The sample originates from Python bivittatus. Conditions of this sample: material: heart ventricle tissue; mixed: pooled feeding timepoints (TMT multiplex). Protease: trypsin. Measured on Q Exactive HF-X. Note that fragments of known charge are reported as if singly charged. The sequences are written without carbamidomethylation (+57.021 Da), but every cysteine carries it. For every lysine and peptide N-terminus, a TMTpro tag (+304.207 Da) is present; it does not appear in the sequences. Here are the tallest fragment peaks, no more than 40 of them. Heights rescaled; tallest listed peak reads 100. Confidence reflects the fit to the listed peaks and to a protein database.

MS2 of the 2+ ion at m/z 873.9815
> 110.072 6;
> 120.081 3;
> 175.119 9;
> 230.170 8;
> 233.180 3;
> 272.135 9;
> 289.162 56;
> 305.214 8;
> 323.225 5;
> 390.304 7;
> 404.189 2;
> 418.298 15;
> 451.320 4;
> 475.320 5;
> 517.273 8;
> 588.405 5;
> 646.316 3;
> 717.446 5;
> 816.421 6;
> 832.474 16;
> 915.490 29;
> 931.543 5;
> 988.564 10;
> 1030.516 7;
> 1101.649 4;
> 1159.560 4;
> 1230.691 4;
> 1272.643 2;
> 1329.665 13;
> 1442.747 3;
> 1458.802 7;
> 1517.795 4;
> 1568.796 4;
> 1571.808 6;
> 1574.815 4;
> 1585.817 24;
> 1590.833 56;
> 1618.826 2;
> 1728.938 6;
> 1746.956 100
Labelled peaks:
| m/z | ion |
|---|---|
| 175.12 | y1 +R |
| 289.16 | y2 +N |
| 404.19 | y3 +D |
| 517.27 | y4 +L |
| 646.32 | y5 +E |
| 816.42 | y7 +GI |
| 915.49 | y8 +V |
| 1030.52 | y9 +D |
| 1159.56 | y10 +E |
| 1272.64 | y11 +L |
| 1329.67 | y12 +G |
| 418.30 | b1 +L |
| 475.32 | b2 +G |
| 588.41 | b3 +L |
| 717.45 | b4 +E |
| 832.47 | b5 +D |
| 931.54 | b6 +V |
| 988.56 | b7 +G |
| 1101.65 | b8 +I |
| 1230.69 | b9 +E |
| 1458.80 | b11 +LD |
| 272.14 | y2-NH3 |
| 390.30 | a1 |
| 1746.96 | precursor |
| 305.21 | whole tag |
Peptide: LGLEDVGIELDNR (very strong)
Molecular formula: C69[13C]7H128N18[15N]2O26 | Calculated mass: 1745.9484 Da | Intensity explained: 71% | Bonds covered: 12 of 12 | Order not fixed by the main ion series: none